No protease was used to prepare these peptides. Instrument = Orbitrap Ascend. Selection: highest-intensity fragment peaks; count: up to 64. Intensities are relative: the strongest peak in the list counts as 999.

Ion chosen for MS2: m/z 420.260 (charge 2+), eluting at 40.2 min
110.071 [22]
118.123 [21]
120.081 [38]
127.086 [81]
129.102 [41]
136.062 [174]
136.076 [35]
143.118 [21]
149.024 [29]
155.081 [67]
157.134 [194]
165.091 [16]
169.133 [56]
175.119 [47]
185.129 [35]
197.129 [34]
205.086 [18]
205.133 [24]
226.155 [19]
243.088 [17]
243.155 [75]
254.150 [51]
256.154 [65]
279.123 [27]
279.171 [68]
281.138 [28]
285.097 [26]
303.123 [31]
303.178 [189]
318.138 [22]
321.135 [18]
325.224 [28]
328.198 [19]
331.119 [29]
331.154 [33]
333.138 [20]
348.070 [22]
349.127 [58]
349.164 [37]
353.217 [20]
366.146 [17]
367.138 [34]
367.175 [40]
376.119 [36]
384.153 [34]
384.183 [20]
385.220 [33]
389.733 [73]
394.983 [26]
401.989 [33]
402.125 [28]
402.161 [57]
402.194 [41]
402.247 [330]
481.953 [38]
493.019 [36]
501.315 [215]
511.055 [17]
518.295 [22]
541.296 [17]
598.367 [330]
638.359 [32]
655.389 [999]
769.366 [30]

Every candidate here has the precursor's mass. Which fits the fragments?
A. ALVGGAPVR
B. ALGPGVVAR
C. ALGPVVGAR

C, that is, ALGPVVGAR. The matched b and y ions number 4 for A, 6 for B and 8 for C.

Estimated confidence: 99%
Fragment annotation: 655.389 = y7; 402.247 = y4; 598.367 = y6; 501.315 = y5; 157.134 = a2; 303.178 = y3; 127.086 = internal GP-28; 155.081 = internal GP; 169.133 = internal PV-28; 254.150 = internal GPV; 175.119 = y1; 185.129 = b2; 197.129 = internal PV; 385.220 = y4-17; 638.359 = y7-17; 353.217 = internal GPVV; 328.198 = y7^2+